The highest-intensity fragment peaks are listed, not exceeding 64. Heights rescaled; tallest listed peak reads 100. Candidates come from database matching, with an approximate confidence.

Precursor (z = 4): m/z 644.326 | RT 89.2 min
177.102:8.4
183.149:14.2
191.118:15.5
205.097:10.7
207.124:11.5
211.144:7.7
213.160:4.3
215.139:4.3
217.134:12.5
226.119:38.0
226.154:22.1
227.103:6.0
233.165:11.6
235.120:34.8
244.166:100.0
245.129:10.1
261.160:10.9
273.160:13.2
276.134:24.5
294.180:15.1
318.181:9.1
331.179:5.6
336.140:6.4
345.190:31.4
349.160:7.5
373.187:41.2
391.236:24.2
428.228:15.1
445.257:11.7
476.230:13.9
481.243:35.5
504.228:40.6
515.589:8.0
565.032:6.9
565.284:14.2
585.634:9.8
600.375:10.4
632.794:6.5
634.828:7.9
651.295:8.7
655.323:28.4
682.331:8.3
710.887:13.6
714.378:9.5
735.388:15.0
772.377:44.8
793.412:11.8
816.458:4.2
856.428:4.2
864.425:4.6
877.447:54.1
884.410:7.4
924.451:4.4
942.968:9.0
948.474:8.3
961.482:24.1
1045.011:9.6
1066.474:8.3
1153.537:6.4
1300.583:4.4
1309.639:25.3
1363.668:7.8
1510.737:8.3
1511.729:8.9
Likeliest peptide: GLFPAGFMPLPHPNHPEGGMVFPK 0.90
PTMs: none
Elemental formula: C122H176N30O28S2
Theoretical neutral mass: 2573.2712 Da
Protein: Cytochrome c (MXAN_5402, Q1D1C4)
Organism: Myxococcus xanthus
Neutral mass: 2573.275 Da
Residues whose order the peaks leave open: G1-F3, P4-A5, G6-F7, P9-L10, P11-H12, P13-H15, G18-V21, P23-K24
Peak annotations: 244.166 -> y2; 877.447 -> y16^2; 772.377 -> y14^2; 373.187 -> FPAG internal; 504.228 -> PAGFM internal; 226.119 -> PAG internal; 481.243 -> y9^2; 655.323 -> y12^2; 1309.639 -> y12; 276.134 -> AGF internal; 391.236 -> y3; 961.482 -> y9; 226.154 -> y2-H2O; 735.388 -> y7; 565.284 -> y21^4 13C; 445.257 -> PLPH internal; 1045.011 -> y19^2; 318.181 -> b3; 942.968 -> y17^2; 349.160 -> HPN internal; 565.032 -> y21^4; 336.140 -> GFM internal; 864.425 -> y8

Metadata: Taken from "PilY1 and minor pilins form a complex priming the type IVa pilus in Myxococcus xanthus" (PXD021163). Taxon: Myxococcus xanthus DK 1622. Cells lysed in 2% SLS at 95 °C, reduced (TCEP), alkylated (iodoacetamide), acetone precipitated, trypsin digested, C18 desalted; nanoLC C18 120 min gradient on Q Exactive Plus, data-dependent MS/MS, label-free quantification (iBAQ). Experimental condition: strain: DK1622 derivative. Enzyme used for proteolysis: trypsin.